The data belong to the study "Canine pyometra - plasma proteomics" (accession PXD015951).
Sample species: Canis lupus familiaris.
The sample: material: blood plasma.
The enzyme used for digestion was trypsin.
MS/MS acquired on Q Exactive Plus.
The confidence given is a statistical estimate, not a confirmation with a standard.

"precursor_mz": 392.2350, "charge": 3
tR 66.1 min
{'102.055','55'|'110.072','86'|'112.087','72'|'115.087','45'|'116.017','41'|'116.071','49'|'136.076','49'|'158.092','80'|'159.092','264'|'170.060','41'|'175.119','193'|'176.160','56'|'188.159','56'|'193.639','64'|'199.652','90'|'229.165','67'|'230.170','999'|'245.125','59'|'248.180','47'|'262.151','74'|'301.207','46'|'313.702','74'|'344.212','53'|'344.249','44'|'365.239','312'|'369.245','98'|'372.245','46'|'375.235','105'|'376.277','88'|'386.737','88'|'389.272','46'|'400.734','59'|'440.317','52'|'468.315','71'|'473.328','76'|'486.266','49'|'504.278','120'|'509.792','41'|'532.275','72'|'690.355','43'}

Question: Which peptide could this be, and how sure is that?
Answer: (tmt)-RVWELSR
Est. probability: 99%

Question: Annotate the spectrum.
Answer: 175.119 is y1+ | 262.151 is y2+ | 375.235 is y3+ | 504.278 is y4+ | 690.355 is y5+ | 193.639 is b1++ | 400.734 is b4++ | 158.092 is y1-NH3+ | 245.125 is y2-NH3+ | 486.266 is y4-H2O+ | 468.315 is b2-NH3+ | 102.055 is imm. E | 112.087 is imm. R-NH3 | 159.092 is imm. W | 230.170 is intact tag